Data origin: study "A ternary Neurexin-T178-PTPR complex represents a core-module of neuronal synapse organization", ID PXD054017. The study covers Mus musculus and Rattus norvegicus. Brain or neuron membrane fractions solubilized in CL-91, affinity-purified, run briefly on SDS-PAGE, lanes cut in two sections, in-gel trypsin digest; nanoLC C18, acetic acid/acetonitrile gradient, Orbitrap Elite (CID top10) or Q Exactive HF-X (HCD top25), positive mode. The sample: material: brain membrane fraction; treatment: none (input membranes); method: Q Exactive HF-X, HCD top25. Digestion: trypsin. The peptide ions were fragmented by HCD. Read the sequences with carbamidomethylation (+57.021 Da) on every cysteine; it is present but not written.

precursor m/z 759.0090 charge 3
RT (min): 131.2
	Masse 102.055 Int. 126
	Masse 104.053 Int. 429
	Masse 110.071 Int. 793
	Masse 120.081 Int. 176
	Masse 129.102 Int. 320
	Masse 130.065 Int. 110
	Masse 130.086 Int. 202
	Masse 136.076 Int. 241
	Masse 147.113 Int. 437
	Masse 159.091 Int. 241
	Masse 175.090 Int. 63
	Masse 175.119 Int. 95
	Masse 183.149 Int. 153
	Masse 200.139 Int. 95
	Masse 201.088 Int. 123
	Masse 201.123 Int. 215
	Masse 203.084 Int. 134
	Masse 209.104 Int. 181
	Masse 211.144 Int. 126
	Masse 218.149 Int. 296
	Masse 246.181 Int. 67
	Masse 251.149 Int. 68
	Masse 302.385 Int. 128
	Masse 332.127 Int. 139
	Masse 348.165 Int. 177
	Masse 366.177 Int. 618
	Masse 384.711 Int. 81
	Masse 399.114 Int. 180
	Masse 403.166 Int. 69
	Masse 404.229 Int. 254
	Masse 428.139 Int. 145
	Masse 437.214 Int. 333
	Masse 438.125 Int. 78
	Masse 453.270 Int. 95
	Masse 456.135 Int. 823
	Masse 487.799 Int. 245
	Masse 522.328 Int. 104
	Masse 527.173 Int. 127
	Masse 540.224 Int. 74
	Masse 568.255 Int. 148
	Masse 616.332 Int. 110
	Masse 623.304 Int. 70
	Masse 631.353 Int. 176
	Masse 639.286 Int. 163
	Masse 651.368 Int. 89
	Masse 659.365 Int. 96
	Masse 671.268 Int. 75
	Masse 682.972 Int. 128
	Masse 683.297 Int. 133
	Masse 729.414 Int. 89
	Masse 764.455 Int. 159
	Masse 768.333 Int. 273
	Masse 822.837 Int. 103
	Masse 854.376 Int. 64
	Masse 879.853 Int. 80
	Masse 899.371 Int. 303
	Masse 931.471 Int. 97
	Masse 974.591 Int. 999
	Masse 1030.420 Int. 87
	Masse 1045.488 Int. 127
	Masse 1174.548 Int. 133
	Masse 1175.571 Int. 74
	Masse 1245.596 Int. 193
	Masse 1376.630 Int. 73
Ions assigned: 102.055 Imm-E | 104.053 Imm-M | 110.071 Imm-H | 129.102 y1-H2O | 130.086 y1-NH3 | 136.076 Imm-Y | 147.113 y1 | 159.091 Imm-W | 175.090 internal AM-CO | 200.139 y2-H2O | 201.088 internal AE | 201.123 a2 | 203.084 internal AM | 209.104 internal HA | 218.149 y2 | 251.149 internal LH | 332.127 internal MAE | 348.165 b3-H2O | 366.177 b3 | 384.711 y6^2+ | 403.166 internal AMAE | 404.229 y3 | 437.214 b4 | 568.255 b5 | 623.304 y10^2+ | 631.353 y5 | 639.286 b6 | 682.972 y17^3+ | 683.297 y17^3+ 13C | 768.333 b7 | 822.837 b14^2+ | 854.376 y14^2+ | 879.853 b15^2+ | 899.371 b8 | 931.471 y7 | 1030.420 b9 | 1174.548 y9 | 1175.571 y9 13C | 1245.596 y10 | 1376.630 y11
Possible sequences:
* DLHAMAEMMAENYHNIWAK: 99%
Molecular formula: C99H147N27O29S3 | Intensity explained: 64% | Observed mass: 2274.005 Da | Order taken from the database: D1-L2, E11-N12
Likely co-fragmented peptide: QDDGGAPILEYIVK [z=2] - 246.181 y2 | 522.328 y4 | 651.368 y5 | 764.455 y6 | 974.591 y8